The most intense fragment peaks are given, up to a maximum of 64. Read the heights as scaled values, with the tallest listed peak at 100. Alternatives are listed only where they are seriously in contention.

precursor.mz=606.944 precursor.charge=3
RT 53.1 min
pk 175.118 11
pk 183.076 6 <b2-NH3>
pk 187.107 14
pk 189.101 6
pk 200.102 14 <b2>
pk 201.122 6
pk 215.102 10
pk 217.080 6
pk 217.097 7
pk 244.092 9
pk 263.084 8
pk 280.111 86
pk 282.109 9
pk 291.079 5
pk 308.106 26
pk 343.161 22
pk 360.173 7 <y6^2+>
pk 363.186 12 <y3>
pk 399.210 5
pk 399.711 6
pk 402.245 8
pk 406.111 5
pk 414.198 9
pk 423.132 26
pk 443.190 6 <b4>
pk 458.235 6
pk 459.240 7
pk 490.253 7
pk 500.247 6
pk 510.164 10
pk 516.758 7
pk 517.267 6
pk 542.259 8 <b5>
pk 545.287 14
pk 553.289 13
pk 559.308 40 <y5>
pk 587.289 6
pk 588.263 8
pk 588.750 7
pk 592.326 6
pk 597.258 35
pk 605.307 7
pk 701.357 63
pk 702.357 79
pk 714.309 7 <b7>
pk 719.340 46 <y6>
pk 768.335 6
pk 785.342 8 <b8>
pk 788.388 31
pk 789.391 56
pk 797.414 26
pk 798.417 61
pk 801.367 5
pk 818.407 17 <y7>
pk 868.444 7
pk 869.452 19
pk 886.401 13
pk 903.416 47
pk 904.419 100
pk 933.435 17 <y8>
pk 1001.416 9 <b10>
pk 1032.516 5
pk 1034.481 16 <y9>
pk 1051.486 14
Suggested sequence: AQNEVDGATDVC(+57.02)PVSEK 99%
Calculated monoisotopic mass: 1817.8102 Da
Cleavages seen: 10 of 16
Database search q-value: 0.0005
Residues whose order the peaks leave open: A1-Q2, N3-E4, D6-G7, P13-V14, S15-K17

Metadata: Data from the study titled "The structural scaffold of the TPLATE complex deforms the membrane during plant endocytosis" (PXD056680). Taxonomy: Arabidopsis thaliana. The protein sample was treated with trypsin for digestion.